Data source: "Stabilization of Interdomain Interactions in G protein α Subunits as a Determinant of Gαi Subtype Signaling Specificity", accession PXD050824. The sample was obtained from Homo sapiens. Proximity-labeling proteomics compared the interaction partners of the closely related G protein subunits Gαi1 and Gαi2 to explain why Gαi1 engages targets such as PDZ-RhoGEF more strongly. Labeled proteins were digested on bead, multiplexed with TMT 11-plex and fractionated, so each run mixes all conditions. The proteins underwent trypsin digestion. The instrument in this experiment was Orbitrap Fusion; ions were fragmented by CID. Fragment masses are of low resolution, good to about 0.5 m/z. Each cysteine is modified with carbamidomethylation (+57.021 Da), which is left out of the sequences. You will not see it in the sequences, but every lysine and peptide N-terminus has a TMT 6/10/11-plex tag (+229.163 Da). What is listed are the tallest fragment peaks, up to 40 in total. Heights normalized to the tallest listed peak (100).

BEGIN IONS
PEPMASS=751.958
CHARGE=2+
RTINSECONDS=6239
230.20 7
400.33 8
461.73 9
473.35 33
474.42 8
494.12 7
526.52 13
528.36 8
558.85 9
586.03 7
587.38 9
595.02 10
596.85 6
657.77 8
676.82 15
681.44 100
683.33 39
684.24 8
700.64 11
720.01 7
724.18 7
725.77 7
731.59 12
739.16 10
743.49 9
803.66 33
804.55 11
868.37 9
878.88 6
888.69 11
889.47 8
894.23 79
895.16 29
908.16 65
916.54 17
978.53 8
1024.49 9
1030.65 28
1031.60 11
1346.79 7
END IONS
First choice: AVQQFINPK
Match probability: 99%
Other contenders: none
Formula: C64[13C]8H117N15[15N]2O17
Matched intensity: 25%
Cleavages seen: 5 of 8
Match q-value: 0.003
From protein: Integrin alpha-2 (ITGA2, P17301)
Protein positions: 51-59
Species: Homo sapiens
Neutral mass: 1501.901 Da
Specificity: one end was not made by the enzyme
Residues whose order the peaks leave open: A1-V2, Q4-F5, P8-K9
Peak identities:
b5	803.66
y2	473.35
b7	1030.65
b6	916.54
y4	700.64
b7 M+1	1031.60
b5 M+1	804.55
y3	587.38
y2 M+1	474.42
b3	528.36
b2	400.33